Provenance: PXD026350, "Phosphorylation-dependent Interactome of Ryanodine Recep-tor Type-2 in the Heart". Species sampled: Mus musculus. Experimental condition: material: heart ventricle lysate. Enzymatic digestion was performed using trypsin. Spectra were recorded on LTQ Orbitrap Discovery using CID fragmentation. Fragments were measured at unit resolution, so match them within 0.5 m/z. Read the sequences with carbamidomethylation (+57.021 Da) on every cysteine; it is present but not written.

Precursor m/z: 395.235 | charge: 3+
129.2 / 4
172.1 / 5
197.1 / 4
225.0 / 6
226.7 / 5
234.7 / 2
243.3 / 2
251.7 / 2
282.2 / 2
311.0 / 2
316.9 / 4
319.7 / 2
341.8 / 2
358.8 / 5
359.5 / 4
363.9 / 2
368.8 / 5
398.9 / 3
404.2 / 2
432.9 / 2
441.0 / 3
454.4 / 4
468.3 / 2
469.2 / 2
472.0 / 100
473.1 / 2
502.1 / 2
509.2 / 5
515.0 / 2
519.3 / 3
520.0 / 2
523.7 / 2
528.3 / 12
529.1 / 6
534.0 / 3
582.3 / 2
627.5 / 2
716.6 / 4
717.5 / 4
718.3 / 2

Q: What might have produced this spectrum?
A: KIPEVDKAQR, probability 99%

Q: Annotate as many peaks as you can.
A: 716.6 -> y6 | 358.8 -> y6++ | 472.0 -> y8++ | 528.3 -> y9++ | 468.3 -> b4 | 341.8 -> b6++

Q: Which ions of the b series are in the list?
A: b4 and b6.

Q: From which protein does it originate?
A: Titin (Ttn, A2ASS6), residues 3915 to 3924.